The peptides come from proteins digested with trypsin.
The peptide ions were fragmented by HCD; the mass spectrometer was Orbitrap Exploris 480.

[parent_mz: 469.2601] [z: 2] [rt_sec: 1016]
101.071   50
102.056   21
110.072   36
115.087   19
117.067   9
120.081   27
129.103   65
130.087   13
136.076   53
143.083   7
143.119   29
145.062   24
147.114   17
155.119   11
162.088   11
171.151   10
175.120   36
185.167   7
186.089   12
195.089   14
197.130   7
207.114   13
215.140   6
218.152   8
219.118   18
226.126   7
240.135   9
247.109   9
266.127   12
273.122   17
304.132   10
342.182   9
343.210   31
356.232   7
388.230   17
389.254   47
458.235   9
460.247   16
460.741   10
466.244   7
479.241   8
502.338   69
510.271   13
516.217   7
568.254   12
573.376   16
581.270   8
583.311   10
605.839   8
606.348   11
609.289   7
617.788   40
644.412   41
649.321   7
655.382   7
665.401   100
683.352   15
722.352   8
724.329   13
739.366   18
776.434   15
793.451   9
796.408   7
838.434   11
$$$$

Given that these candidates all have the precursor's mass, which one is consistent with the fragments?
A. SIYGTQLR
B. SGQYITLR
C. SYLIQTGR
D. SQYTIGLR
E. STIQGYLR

B - SGQYITLR. Tally of matched b and y ions: 1 for A, 6 for B, 1 for C, 1 for D and 1 for E.

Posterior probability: 99%
Peak annotations: y5 (665.401); y4 (502.338); Y immonium (136.076); Q immonium (101.071); y3 (389.254); y1 (175.120); b2 (145.062); y6-H2O++ (388.230); b3 (273.122); y6-NH3 (776.434); a2 (117.067)
Another precursor seems to contribute: AYKFPDPQDPAR, charge 3, m/z 468.91; its peaks: y3 (343.210); b4 (510.271); y6 (683.352); b6 (722.352)